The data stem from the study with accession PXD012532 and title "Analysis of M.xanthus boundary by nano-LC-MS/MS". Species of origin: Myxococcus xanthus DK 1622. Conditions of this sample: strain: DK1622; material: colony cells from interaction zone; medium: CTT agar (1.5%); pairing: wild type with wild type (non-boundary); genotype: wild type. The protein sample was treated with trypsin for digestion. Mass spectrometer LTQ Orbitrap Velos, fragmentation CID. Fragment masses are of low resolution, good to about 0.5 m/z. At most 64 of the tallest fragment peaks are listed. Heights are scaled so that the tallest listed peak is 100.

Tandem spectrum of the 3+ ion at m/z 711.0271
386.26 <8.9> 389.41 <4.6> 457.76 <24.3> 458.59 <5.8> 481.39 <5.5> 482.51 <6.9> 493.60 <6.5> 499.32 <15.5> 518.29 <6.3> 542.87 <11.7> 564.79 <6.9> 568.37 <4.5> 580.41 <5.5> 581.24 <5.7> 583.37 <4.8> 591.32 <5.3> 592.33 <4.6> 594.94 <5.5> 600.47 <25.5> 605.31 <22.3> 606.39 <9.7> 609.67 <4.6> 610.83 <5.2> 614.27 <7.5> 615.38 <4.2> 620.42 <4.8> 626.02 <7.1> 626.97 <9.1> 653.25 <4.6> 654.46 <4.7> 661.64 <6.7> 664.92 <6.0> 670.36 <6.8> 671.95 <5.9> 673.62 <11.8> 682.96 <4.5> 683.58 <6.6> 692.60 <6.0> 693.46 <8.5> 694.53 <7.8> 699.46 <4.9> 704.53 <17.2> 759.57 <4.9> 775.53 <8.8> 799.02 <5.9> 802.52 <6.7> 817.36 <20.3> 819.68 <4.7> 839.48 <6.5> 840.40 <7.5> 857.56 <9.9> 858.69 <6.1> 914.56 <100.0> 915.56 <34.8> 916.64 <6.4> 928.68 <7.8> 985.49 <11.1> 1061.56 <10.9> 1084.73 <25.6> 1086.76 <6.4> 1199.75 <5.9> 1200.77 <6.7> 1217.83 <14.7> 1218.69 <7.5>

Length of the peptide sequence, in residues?
The peptide has 21 residues.

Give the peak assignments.
518.29 y5, 605.31 y6 +S, 704.53 y7 +V, 914.56 y9 +PI, 457.76 y9++, 985.49 y10 +A, 1086.76 y11 +T, 759.57 y15++, 386.26 b4, 499.32 b5 +L, 614.27 b6 +D, 857.56 b8 +GW, 1217.83 b12, 481.39 b5-H2O, 839.48 b8-H2O, 840.40 b8-NH3, 600.47 b12-H2O++, 817.36 y8 or y16++, 606.39 y6 isotope, 858.69 b8 isotope, 915.56 y9 isotope, 1218.69 b12 isotope

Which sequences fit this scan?
GLNTLDGWSTTAPIVSENGAK, firm, 99%